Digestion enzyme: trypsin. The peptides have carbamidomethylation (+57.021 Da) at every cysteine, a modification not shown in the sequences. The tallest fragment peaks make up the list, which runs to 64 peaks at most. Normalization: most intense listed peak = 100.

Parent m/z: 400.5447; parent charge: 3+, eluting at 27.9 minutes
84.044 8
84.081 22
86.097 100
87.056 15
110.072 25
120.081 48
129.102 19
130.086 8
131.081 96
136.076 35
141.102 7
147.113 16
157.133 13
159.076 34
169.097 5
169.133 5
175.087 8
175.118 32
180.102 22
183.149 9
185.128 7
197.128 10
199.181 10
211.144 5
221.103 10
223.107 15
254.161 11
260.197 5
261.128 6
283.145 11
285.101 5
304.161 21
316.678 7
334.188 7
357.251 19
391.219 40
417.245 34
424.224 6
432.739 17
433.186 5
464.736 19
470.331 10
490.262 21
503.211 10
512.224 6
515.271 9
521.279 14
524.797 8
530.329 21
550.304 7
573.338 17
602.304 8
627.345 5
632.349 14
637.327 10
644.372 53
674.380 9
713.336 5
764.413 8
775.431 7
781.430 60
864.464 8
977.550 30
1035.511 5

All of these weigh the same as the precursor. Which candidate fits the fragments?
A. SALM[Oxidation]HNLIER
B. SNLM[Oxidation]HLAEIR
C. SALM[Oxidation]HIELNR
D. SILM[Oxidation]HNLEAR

SALM[Oxidation]HNLIER, candidate A.

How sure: almost certain
Peak labels:
| m/z | ion |
|---|---|
| 84.044 | imm. E-H2O |
| 86.097 | imm. L/I |
| 87.056 | imm. N |
| 110.072 | imm. H |
| 131.081 | a2 |
| 157.133 | AL-CO internal |
| 159.076 | b2 |
| 175.118 | y1 |
| 185.128 | AL internal |
| 261.128 | LM[Oxidation] internal |
| 285.101 | M[Oxidation]H internal |
| 304.161 | y2 |
| 391.219 | y6^2 |
| 417.245 | y3 |
| 432.739 | y7-CH4SO^2 |
| 464.736 | y7^2 |
| 512.224 | LM[Oxidation]HN internal |
| 521.279 | y8^2 |
| 530.329 | y4 |
| 627.345 | y5-NH3 |
| 644.372 | y5 |
| 781.430 | y6 |
| 864.464 | y7-CH4SO |
| 977.550 | y8-CH4SO |